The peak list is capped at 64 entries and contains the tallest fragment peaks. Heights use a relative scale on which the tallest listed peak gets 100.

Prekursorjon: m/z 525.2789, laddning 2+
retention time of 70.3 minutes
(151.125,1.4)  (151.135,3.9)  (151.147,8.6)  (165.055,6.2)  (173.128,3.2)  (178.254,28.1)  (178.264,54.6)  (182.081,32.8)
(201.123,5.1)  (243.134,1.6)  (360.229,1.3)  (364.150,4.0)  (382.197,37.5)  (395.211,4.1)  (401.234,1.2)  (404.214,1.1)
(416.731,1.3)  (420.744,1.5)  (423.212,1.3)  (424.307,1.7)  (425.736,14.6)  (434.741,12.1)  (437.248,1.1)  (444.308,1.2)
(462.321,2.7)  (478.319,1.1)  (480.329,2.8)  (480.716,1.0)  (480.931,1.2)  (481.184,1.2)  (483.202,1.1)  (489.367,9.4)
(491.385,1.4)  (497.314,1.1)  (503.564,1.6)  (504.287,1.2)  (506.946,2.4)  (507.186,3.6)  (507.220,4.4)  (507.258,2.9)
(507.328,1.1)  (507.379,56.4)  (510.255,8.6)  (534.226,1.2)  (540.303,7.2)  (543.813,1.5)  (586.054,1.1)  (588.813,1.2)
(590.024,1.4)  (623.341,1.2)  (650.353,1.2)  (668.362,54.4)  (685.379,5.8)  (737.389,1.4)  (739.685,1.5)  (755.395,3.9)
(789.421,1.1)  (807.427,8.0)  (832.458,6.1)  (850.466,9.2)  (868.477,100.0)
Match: EIPSLQSIY (99%)
Mods: none
Molecular formula: C48H76N10O16
Explained intensity: 51%
Bonds covered: 6 of 8
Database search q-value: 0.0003
Protein match: E3 ubiquitin-protein ligase UBR4 (UBR4, Q5T4S7)
Location: 1114-1122
Neutral mass: 1048.543 Da
Matched peaks: 182.081 [y1] | 382.197 [y3] | 510.255 [y4] | 623.341 [y5] | 807.427 [y7] | 243.134 [b2] | 540.303 [b5] | 668.362 [b6] | 755.395 [b7] | 868.477 [b8] | 789.421 [y7-18] | 650.353 [b6-18] | 737.389 [b7-18] | 850.466 [b8-18] | 173.128 [SL-28 internal] | 201.123 [SL internal]

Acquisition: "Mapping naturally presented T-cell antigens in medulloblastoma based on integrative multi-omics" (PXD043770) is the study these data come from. Organism of origin: Homo sapiens. Experimental condition: material: brain tumor tissue; clinical group: medulloblastoma; extract: HLA class I immunoprecipitation (W6/32). Protease treatment was omitted before the peptides were measured. The instrument was Orbitrap Fusion Lumos, and the fragmentation method was CID.